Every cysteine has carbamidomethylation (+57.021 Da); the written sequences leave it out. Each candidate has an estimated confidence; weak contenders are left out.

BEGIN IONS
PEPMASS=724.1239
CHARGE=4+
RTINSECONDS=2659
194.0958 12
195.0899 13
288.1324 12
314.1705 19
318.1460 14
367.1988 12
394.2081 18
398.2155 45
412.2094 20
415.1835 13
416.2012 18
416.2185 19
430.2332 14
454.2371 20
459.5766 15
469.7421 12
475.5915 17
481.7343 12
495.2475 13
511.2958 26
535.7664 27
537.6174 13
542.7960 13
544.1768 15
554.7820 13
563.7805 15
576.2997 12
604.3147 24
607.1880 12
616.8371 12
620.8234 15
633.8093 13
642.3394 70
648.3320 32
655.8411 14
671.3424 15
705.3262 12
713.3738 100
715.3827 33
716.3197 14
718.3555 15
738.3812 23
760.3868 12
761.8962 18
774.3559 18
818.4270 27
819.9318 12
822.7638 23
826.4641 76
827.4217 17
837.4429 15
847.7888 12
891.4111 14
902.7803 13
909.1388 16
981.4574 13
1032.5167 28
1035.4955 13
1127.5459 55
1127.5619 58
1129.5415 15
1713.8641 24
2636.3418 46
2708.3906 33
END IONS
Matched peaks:
398.2155 y4
511.2958 y5
642.3394 y6
713.3738 y7
826.4641 y8
535.7664 y10^2
1127.5459 y11
620.8234 y12^2
671.3424 y13^2
1032.5167 y20^2
2636.3418 y26
430.2332 b5
827.4217 b17^2
469.7421 y9-NH3^2
761.8962 y15-H2O^2
818.4270 b17-H2O^2
195.0899 int(HG)
314.1705 int(EIA)
415.1835 int(IGDE)
Best match: LGSTAVSITHDLASAQTIGDEIAMLHGGK - good
PTMs: none
Molecular formula: C123H205N35O43S
Calculated mass: 2892.4651 Da
Precursor mass error: +0.5 ppm
Species: Caulobacter vibrioides
Neutral mass: 2892.466 Da
Stretches of unproven order: L1-S3, T4-A5, V6-T9, H10-Q16, D20-E21, H26-K29

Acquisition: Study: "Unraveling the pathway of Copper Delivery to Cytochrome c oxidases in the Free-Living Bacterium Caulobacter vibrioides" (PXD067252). Organism: Caulobacter vibrioides NA1000. Digestion: trypsin. MS instrument: timsTOF Pro.